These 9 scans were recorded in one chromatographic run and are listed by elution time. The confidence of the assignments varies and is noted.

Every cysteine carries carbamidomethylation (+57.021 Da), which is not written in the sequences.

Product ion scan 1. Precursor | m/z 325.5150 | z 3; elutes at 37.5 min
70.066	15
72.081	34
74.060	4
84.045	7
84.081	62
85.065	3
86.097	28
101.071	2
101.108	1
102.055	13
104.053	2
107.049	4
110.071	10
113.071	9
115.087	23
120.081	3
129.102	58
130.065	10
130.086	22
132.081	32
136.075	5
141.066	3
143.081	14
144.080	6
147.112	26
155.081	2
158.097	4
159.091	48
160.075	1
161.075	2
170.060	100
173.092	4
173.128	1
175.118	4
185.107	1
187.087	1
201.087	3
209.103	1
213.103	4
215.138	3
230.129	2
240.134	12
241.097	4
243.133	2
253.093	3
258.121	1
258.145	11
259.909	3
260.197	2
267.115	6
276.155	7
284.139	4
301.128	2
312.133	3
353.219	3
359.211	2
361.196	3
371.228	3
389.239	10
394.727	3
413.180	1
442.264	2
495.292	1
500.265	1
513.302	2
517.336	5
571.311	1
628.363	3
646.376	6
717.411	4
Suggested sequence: WAAEKLEK [99%]
Protein: Periphilin-1 (PPHLN1, Q8NEY8)
Residues: 236-243
Observed mass: 973.523 Da
Ions assigned: 147.112 y1 | 74.060 y1++ | 276.155 y2 | 389.239 y3 | 517.336 y4 | 646.376 y5 | 717.411 y6 | 359.211 y6++ | 394.727 y7++ | 258.121 b2 | 129.102 y1-H2O | 130.086 y1-NH3 | 258.145 y2-H2O | 371.228 y3-H2O | 628.363 y5-H2O | 230.129 a2 | 442.264 internal-AEKL | 84.045 Imm-E-H2O | 84.081 Imm-K-NH3 | 86.097 Imm-L/I | 101.108 Imm-K | 102.055 Imm-E | 159.091 Imm-W

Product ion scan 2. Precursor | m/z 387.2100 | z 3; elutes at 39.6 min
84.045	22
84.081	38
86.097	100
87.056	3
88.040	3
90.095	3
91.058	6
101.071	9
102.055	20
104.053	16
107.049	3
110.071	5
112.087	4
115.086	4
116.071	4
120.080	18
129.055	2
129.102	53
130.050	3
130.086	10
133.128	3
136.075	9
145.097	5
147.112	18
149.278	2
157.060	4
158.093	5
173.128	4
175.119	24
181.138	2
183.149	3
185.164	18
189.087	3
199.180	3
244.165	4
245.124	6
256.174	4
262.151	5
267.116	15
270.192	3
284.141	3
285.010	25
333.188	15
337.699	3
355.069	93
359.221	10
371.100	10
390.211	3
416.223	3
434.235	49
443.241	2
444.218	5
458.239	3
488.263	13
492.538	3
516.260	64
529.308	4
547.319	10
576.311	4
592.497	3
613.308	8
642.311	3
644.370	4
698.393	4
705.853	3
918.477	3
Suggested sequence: RVMEPLTASR [90%]
Protein: Suppressor of SWI4 1 homolog (PPAN, Q9NQ55)
Residues: 52-61
Observed mass: 1158.608 Da
Ions assigned: 175.119 y1 | 262.151 y2 | 333.188 y3 | 434.235 y4 | 547.319 y5 | 644.370 y6 | 256.174 b2 | 516.260 b4 | 613.308 b5 | 158.093 y1-NH3 | 245.124 y2-NH3 | 416.223 y4-H2O | 529.308 y5-H2O | 444.218 y8-NH3++ | 120.080 b2-NH3++ | 359.221 a3 | 488.263 a4 | 84.045 Imm-E-H2O | 86.097 Imm-L/I | 102.055 Imm-E | 104.053 Imm-M | 112.087 Imm-R-NH3

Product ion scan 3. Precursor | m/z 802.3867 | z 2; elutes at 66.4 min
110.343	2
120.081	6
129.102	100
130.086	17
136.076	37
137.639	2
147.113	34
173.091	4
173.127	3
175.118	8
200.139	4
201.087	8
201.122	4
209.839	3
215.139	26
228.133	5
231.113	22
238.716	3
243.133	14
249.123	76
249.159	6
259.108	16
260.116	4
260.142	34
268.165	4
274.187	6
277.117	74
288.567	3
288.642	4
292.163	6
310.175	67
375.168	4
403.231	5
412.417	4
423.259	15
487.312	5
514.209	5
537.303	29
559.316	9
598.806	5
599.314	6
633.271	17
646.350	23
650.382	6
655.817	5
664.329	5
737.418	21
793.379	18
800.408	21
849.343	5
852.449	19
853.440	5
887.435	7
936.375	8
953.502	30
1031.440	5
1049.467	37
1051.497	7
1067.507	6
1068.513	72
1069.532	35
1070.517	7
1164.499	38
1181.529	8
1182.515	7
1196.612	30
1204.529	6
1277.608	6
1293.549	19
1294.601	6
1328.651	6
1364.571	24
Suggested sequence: EFMKDTDSINLYK [99%]
Protein: Exportin-1 (XPO1, O14980)
Residues: 443-455
Observed mass: 1602.759 Da
Ions assigned: 147.113 y1 | 310.175 y2 | 423.259 y3 | 537.303 y4 | 650.382 y5 | 737.418 y6 | 852.449 y7 | 953.502 y8 | 1068.513 y9 | 1196.612 y10 | 598.806 y10++ | 664.329 y11++ | 277.117 b2 | 1181.529 b10 | 1294.601 b11 | 129.102 y1-H2O | 130.086 y1-NH3 | 292.163 y2-H2O | 1051.497 y9-NH3 | 655.817 y11-NH3++ | 259.108 b2-H2O | 633.271 b5-H2O | 849.343 b7-H2O | 936.375 b8-H2O | 1049.467 b9-H2O | 1164.499 b10-NH3 | 249.123 a2 | 793.379 parent-H2O++ | 173.127 internal-SI-CO | 200.139 internal-IN-CO | 201.122 internal-SI | 228.133 internal-IN | 260.142 internal-MK | 375.168 internal-MKD | 120.081 Imm-F | 136.076 Imm-Y

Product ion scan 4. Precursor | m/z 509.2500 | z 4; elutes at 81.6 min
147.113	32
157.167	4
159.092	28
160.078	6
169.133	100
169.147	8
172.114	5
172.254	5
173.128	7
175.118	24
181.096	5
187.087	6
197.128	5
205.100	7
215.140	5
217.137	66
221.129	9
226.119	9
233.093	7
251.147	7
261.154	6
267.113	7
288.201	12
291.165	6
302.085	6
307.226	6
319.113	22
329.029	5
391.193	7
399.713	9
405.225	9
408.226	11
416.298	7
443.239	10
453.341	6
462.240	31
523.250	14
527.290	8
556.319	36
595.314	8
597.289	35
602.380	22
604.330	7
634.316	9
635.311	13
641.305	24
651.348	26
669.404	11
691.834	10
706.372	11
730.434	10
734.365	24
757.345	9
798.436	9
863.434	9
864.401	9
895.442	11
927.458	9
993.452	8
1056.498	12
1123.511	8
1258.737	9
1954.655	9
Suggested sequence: IMTFRPTMEEFKDFNK [99%]
Protein: Lysine-specific demethylase 4B (KDM4B, O94953)
Residues: 15-30
Observed mass: 2032.971 Da
Ions assigned: 147.113 y1 | 261.154 y2 | 408.226 y3 | 523.250 y4 | 651.348 y5 | 399.713 y6++ | 927.458 y7 | 1056.498 y8 | 895.442 y14++ | 597.289 y14+++ | 391.193 y3-NH3 | 634.316 y5-NH3 | 217.137 a2 | 405.225 internal-TFR

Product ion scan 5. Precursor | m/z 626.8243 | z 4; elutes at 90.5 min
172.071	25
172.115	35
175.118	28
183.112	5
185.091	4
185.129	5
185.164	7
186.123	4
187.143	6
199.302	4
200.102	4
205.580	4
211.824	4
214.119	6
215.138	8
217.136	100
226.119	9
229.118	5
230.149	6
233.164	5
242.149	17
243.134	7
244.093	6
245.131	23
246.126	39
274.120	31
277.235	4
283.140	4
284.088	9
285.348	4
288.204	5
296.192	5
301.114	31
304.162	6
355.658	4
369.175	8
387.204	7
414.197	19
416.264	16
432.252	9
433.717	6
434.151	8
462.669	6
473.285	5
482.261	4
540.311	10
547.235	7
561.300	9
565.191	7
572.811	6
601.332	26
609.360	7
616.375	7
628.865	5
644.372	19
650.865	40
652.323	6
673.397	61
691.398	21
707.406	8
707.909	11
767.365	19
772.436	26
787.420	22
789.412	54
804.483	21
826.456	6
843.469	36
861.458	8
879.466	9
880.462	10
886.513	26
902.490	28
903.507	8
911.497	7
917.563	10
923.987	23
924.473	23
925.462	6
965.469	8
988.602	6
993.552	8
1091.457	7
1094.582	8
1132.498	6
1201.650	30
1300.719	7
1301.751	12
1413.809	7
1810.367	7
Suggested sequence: MLGNEICLCIVGNKIDLEKER [99%]
Protein: Ras-related protein Rab-21 (RAB21, Q9UL25)
Residues: 120-140
Observed mass: 2503.268 Da
Ions assigned: 175.118 y1 | 304.162 y2 | 432.252 y3 | 561.300 y4 | 789.412 y6 | 902.490 y7 | 572.811 y9++ | 1201.650 y10 | 601.332 y10++ | 1300.719 y11 | 650.865 y11++ | 1413.809 y12 | 707.406 y12++ | 787.420 y13++ | 923.987 y15++ | 245.131 b2 | 1091.457 b9 | 217.136 a2 | 301.114 internal-GNE | 387.204 internal-ICL | 414.197 internal-LGNE | 434.151 internal-CLC | 547.235 internal-ICLC | 707.909 y12++ iso1

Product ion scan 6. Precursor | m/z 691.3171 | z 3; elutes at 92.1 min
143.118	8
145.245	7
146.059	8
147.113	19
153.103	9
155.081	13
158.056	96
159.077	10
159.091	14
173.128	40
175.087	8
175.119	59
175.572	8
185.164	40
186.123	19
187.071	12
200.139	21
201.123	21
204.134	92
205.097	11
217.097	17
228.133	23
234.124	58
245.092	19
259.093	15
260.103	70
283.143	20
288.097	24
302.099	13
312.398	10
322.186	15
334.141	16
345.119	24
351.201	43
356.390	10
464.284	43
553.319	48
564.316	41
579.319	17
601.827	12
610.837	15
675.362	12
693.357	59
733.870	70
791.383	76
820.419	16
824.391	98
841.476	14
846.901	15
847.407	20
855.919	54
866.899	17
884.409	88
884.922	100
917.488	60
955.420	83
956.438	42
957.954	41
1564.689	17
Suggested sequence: [Carbamyl]-NFGEDMDDERLKDLFGK [99%]
Observed mass: 2070.929 Da
Ions assigned: 147.113 y1 | 204.134 y2 | 351.201 y3 | 464.284 y4 | 579.319 y5 | 553.319 y9++ | 610.837 y10++ | 733.870 y12++ | 791.383 y13++ | 855.919 y14++ | 884.409 y15++ | 957.954 y16++ | 158.056 b1 | 186.123 y2-H2O | 601.827 y10-H2O++ | 846.901 y14-H2O++ | 847.407 y14-NH3++ | 288.097 b2-NH3 | 345.119 b3-NH3 | 159.077 internal-GE-CO | 187.071 internal-GE | 205.097 internal-FG | 302.099 internal-GED | 334.141 internal-FGE

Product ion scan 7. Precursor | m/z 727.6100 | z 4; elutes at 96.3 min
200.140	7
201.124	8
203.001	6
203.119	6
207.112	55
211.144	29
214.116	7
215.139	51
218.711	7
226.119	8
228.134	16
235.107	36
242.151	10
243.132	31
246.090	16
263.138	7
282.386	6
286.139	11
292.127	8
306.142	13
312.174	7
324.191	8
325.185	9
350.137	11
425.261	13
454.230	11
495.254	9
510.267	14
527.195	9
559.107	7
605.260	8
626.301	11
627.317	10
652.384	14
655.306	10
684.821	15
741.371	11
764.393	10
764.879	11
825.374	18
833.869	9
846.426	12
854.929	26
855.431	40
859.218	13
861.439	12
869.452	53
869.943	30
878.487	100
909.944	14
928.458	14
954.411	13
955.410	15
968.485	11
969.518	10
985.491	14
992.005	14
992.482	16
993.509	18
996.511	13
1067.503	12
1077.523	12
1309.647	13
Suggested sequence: AYGEVYAAVMNPINEYKDPENILHR picked at isotope +1 [75%]; AYGEVYAAVMN[Deamidated]PINEYKDPENILHR [10%]; AYGEVYAAVMNPIN[Deamidated]EYKDPENILHR [5%]
Protein: Conserved oligomeric Golgi complex subunit 6 (COG6, Q9Y2V7)
Residues: 623-647
Observed mass: 2906.411 Da (M+1 peak)
Ions assigned for the first candidate: 312.174 y2 | 425.261 y3 | 652.384 y5 | 878.487 y7 | 993.509 y8 | 764.393 y12++ | 869.452 y14++ | 992.005 y16++ | 235.107 b2 | 292.127 b3 | 825.374 b8 | 207.112 a2 | 242.151 internal-AAV | 286.139 internal-GEV | 306.142 internal-YAA | 325.185 internal-NPI | 454.230 internal-PINE

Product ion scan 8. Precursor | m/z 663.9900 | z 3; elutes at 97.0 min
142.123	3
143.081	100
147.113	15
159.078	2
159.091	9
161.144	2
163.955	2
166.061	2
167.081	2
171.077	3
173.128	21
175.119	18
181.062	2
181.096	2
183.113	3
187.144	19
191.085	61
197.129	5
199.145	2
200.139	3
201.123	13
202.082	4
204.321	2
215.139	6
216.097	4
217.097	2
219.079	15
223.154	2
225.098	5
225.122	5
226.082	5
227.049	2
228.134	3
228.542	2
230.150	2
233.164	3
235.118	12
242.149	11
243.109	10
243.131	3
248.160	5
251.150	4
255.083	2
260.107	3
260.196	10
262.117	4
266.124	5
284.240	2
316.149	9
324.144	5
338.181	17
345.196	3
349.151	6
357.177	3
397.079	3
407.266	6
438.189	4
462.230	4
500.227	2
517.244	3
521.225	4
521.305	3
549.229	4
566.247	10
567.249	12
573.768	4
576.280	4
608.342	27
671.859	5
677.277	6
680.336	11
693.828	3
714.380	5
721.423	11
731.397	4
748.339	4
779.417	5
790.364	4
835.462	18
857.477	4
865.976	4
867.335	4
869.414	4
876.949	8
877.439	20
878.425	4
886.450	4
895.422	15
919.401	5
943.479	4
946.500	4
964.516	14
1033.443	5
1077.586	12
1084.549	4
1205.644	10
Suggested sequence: SMQN[Deamidated]WHQLENLSNFIK [60%]; SMQ[Deamidated]NWHQLENLSNFIK [35%]
The doubt is over which residue is modified.
Protein: Calponin-2 (CNN2, Q99439)
Residues: 78-93
Observed mass: 1988.948 Da
Ions assigned for the first candidate: 147.113 y1 | 260.196 y2 | 407.266 y3 | 521.305 y4 | 608.342 y5 | 721.423 y6 | 835.462 y7 | 964.516 y8 | 1077.586 y9 | 1205.644 y10 | 671.859 y11++ | 886.450 y14++ | 219.079 b2 | 946.500 y8-H2O | 877.439 y14-H2O++ | 191.085 a2 | 349.151 internal-SNF | 357.177 internal-LEN | 462.230 internal-LSNF | 159.091 Imm-W

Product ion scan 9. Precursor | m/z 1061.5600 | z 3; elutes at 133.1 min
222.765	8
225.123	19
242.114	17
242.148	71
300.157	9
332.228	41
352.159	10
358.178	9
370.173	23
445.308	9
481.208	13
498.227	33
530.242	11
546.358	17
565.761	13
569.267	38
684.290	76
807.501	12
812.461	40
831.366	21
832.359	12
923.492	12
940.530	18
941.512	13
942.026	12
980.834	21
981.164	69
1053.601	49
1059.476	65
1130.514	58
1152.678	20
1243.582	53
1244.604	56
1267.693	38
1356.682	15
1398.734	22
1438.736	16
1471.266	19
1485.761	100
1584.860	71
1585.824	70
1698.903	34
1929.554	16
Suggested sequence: IQPGSQQADFLDALIVSMDVIQHETIGKK picked at isotope +1 [90%]
Protein: X-ray repair cross-complementing protein 5 (XRCC5, P13010)
Residues: 98-126
Observed mass: 3181.658 Da (M+1 peak)
Ions assigned: 332.228 y3 | 445.308 y4 | 546.358 y5 | 812.461 y7 | 940.530 y8 | 1053.601 y9 | 1152.678 y10 | 1267.693 y11 | 1398.734 y12 | 1485.761 y13 | 1584.860 y14 | 941.512 y17++ | 980.834 y27+++ | 242.148 b2 | 923.492 y8-NH3 | 225.123 b2-NH3 | 242.114 internal-PGS | 370.173 internal-QPGS | 498.227 internal-PGSQQ | 569.267 internal-PGSQQA | 981.164 y27+++ iso1

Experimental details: The sample was prepared from Homo sapiens. Proteolysis: trypsin. The peptide ions were fragmented by HCD.